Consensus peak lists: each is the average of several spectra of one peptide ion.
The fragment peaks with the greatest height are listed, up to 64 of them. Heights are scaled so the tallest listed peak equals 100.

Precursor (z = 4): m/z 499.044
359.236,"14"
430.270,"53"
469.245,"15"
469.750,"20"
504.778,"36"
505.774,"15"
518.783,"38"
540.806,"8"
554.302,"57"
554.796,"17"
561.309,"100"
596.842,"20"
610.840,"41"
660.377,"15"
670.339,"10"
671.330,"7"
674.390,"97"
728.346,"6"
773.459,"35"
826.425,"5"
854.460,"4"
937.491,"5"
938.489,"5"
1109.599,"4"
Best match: RKC[Carbamidomethyl]PGAPLGVALVLMALAR
Estimated confidence: confident
Calculated mass: 1992.1489 Da | Bond coverage: 9 of 18 | Stretches of unproven order: R1-A6, P7-G9, L17-R19
Peak identities:
mz,ion
561.309,y5
674.390,y6
554.302,b11 2+
430.270,y4
610.840,b12 2+
518.783,b10 2+
773.459,y7
554.796,b11 2+ iso1
660.377,b13 2+
469.245,b9 2+
359.236,y3
670.339,b6
938.489,b9 iso1
937.491,b9

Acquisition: Sampled organism(s): Zea mays. Peptide fragmentation: CID.